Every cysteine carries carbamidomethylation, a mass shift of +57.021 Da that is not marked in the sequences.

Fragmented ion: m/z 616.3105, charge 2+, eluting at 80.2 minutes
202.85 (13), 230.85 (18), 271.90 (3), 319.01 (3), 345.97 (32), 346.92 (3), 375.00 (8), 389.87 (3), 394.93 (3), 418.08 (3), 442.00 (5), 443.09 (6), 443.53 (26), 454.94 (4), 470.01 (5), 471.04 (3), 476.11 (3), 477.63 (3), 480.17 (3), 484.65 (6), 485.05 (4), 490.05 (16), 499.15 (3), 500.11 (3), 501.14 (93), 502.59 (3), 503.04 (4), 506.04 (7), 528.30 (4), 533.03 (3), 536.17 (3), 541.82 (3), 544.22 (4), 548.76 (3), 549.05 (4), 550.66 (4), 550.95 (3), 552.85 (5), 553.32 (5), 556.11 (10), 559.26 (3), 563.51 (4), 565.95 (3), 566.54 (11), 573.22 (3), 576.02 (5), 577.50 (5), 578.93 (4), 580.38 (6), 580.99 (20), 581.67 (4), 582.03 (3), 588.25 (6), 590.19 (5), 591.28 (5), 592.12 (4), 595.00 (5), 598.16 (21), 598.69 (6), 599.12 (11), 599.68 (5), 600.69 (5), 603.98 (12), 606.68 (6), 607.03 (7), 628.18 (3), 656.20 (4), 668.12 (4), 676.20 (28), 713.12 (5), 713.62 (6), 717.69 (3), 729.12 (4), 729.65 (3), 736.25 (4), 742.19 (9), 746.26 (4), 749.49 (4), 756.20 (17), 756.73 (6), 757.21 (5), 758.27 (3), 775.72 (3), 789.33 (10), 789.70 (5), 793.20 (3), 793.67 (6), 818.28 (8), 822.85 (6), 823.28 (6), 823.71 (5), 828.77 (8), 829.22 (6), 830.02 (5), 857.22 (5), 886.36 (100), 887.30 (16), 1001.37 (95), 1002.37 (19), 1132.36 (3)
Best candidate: VMDPIWDSLR
Confidence in the match: 0.99
Elemental formula: C55H86N14O16S
Share of listed intensity explained: 56%
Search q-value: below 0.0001
Order taken from the database: S8-R10
Peak labels:
* 375.00 = y3
* 490.05 = y4
* 676.20 = y5
* 789.33 = y6
* 886.36 = y7
* 443.53 = y7^2
* 1001.37 = y8
* 501.14 = y8^2
* 1132.36 = y9
* 566.54 = y9^2
* 230.85 = b2
* 345.97 = b3
* 443.09 = b4
* 556.11 = b5
* 742.19 = b6
* 857.22 = b7
* 202.85 = a2
* 887.30 = y7 M+1
* 1002.37 = y8 M+1

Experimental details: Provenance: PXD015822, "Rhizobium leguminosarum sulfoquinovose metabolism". Species of origin: Rhizobium cf. leguminosarum. Conditions of this sample: material: whole cell lysate; treatment: sulfoquinovose. Proteins were digested with trypsin. MS instrument: LTQ Orbitrap Elite | fragmentation: CID. The fragment scans are low resolution (about ±0.5 m/z).